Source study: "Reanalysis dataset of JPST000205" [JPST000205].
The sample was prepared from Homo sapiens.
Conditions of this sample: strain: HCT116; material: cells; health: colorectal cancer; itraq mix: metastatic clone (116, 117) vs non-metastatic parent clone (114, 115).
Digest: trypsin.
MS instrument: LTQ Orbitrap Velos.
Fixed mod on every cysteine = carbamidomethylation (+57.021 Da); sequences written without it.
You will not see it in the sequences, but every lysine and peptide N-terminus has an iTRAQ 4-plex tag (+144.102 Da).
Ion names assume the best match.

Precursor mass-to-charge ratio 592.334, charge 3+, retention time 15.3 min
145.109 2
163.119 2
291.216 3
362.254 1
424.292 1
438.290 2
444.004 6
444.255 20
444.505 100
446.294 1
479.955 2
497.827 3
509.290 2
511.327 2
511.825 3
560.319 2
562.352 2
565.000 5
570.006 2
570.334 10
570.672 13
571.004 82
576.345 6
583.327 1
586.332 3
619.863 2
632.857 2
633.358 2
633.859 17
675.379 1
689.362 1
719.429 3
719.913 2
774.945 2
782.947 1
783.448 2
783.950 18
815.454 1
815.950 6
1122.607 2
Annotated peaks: parent-CH4SO+++ (571.004), b7++ (633.859), b6++ (576.345), b5++ (511.825), parent-H2O+++ (586.332), y1 (291.216), y4-CH4SO (560.319), y3 (509.290), cleaved tag (145.109), b4++ (438.290), y2 (362.254), y5-CH4SO (689.362)
Sequences that fit:
1. EKGKFEDM(+15.99)AK, probability 90%
Modified residues: oxidation on M8
Theoretical neutral mass: 1773.9782 Da
Explained intensity: 37%
Precursor neutral mass: 1773.980 Da
Order not shown by the fragments: E1-K4